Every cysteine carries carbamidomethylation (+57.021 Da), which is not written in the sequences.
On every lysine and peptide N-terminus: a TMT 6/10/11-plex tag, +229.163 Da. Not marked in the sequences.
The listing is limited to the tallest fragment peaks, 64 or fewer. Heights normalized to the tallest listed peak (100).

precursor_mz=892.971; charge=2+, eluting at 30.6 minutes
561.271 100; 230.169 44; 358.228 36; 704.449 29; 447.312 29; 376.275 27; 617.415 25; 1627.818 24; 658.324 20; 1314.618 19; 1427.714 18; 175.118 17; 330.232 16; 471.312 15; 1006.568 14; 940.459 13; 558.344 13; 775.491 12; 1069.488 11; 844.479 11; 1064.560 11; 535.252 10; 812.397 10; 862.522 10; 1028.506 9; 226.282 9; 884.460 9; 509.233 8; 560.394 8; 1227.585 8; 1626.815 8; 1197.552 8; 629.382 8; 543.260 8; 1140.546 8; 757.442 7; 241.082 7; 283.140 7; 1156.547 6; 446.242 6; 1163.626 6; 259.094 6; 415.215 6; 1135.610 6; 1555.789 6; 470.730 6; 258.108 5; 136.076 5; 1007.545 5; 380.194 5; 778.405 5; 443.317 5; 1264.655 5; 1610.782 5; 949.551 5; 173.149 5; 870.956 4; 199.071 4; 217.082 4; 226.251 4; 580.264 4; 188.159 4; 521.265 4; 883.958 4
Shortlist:
1. QLSAQSYGVTSSTAR [0.99]
Formula: C72[13C]4H126N21[15N]O27
Calculated mass: 1783.9267 Da
Intensity explained: 37%
Protein match: Nuclear pore complex protein Nup153 (NUP153, P49790)
Explained peaks:
  136.076 Imm-Y
  175.118 y1
  230.169 cleaved tag
  330.232 a1
  358.228 b1
  443.317 a2
  471.312 b2
  521.265 y5
  558.344 b3
  629.382 b4
  757.442 b5
  778.405 y8
  844.479 b6
  883.958 prec-H2O^2+
  884.460 prec-NH3^2+
  1007.545 b7
  1028.506 y10
  1064.560 b8
  1156.547 y11
  1163.626 b9
  1227.585 y12
  1264.655 b10
  1314.618 y13
  1427.714 y14

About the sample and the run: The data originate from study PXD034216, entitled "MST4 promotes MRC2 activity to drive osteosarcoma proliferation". Sampled organism(s): Homo sapiens. Experimental condition: strain: SaOS-2; material: osteosarcoma cells; tmt mix: MST4 overexpression and empty vector control, three replicates each. The digest was prepared with trypsin. The mass spectrometer used was Orbitrap Fusion, with HCD as the fragmentation method.